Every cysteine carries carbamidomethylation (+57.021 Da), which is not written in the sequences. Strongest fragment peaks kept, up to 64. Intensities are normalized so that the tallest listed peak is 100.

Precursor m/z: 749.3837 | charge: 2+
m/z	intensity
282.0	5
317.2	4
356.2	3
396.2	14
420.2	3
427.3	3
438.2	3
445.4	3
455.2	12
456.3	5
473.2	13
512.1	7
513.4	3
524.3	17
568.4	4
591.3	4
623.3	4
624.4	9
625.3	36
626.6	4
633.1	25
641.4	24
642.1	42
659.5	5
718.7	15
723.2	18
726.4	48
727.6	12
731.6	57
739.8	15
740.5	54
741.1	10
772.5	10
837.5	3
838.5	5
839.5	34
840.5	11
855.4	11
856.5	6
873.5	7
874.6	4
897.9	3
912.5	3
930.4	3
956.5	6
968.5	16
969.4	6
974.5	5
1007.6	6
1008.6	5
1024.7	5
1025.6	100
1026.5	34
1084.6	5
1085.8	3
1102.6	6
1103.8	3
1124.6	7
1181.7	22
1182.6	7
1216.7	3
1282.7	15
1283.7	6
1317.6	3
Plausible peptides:
1. SQTGVGELTTQNTR[Label:13C(6)] | 99%
Intensity explained: 74%
Measured neutral mass: 1496.753 Da
Order taken from the database: S1-Q2
Ion assignments: 317.2 b3 | 356.2 b4-H2O | 396.2 y3 | 445.4 a5 | 455.2 b5-H2O | 473.2 b5 | 524.3 y4 | 591.3 y11^2 | 625.3 y5 | 633.1 y12-H2O^2 | 641.4 b7-H2O | 642.1 y12^2 | 726.4 y6 | 740.5 p-H2O^2 | 772.5 b8 | 839.5 y7 | 840.5 y7 isotope | 855.4 b9-H2O | 873.5 b9 | 874.6 b9 isotope | 956.5 b10-H2O | 968.5 y8 | 969.4 y8 isotope | 974.5 b10 | 1007.6 y9-H2O | 1025.6 y9 | 1026.5 y9 isotope | 1084.6 b11-H2O | 1102.6 b11 | 1103.8 b11 isotope | 1124.6 y10 | 1181.7 y11 | 1182.6 y11 isotope | 1216.7 b12 | 1282.7 y12 | 1283.7 y12 isotope | 1317.6 b13

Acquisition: The analysed material came from Homo sapiens. Recorded for this sample: strain: Flp-In T-REx 293; material: cells; time: 3 h induction. Cleavage enzyme: trypsin. For these measurements the instrument was LTQ Orbitrap Elite. Fragments were measured at unit resolution, so match them within 0.5 m/z.